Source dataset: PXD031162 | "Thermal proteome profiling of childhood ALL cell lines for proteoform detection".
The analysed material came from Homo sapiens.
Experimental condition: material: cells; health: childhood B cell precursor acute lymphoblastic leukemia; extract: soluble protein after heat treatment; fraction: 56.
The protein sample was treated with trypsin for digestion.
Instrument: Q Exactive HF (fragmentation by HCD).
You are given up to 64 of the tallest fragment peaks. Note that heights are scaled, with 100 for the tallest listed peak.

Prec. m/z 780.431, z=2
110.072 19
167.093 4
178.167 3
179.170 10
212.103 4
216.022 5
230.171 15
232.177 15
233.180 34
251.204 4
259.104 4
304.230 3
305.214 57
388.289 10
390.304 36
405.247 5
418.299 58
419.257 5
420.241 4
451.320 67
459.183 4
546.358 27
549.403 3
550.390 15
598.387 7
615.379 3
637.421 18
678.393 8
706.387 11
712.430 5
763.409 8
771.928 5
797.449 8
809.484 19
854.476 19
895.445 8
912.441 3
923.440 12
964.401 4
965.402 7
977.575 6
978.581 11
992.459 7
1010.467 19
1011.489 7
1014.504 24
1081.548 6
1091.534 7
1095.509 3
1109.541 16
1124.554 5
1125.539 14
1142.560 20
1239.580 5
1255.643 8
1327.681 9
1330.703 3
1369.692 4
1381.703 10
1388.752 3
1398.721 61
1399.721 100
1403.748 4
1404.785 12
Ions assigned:
- y1 +K[TMTpro], 451.320
- y2 +V, 550.390
- y3 +S, 637.421
- y4 +C[Carbamidomethyl], 797.449
- y5 +G, 854.476
- y6 +C[Carbamidomethyl], 1014.504
- y7 +Q, 1142.560
- b1 +[TMTpro]-I, 418.299
- b2 +Q, 546.358
- b3 +C[Carbamidomethyl], 706.387
- b4 +G, 763.409
- b5 +C[Carbamidomethyl], 923.440
- b6 +S, 1010.467
- b7 +V, 1109.541
- y7-18, 1124.554
- y7-17, 1125.539
- b6-18, 992.459
- b7-18, 1091.534
- a1, 390.304
- a3, 678.393
- a5, 895.445
- a7, 1081.548
- intact tag, 305.214
Likeliest peptide: [TMTpro]-IQC[Carbamidomethyl]GC[Carbamidomethyl]SVK[TMTpro]
Confidence in the match: confident
Close rivals: none
Modifications: a TMTpro tag on the N-terminus, carbamidomethylation on C3, carbamidomethylation on C5 and a TMTpro tag on K8; Molecular formula: C53[13C]14H116N14[15N]4O19S2; Calculated mass: 1558.8457 Da; Explained intensity: 51%; Protein's organism: Homo sapiens; Measured neutral mass: 1558.847 Da